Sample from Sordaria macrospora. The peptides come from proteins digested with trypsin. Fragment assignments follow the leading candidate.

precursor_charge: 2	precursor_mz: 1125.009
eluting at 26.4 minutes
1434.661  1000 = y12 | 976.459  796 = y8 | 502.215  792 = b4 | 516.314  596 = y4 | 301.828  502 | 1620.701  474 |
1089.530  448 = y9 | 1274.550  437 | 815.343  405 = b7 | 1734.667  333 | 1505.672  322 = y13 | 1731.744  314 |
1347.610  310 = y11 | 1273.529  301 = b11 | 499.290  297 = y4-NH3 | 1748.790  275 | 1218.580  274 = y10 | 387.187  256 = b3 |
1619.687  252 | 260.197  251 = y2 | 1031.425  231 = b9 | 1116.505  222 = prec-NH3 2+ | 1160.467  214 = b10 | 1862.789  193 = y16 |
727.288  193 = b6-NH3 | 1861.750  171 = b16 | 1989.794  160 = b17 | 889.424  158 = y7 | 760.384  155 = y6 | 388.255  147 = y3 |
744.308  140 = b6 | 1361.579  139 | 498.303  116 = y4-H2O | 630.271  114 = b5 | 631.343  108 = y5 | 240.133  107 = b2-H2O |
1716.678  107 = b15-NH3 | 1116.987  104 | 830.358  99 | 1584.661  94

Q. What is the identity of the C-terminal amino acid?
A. Lysine (K).

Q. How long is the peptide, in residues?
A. Peptide length = 19 residues.

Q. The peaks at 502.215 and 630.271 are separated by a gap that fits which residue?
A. With a residue mass of 128.059, glutamine (Q) matches the gap of 128.056.

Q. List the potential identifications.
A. KEEDQNASEELSEEDQQLK
ID confidence: 0.99

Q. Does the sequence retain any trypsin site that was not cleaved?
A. 1, namely after K1.

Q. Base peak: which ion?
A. Identity of m/z 1434.661: y12 - the last 12 residues (SEELSEEDQQLK), charge 1+.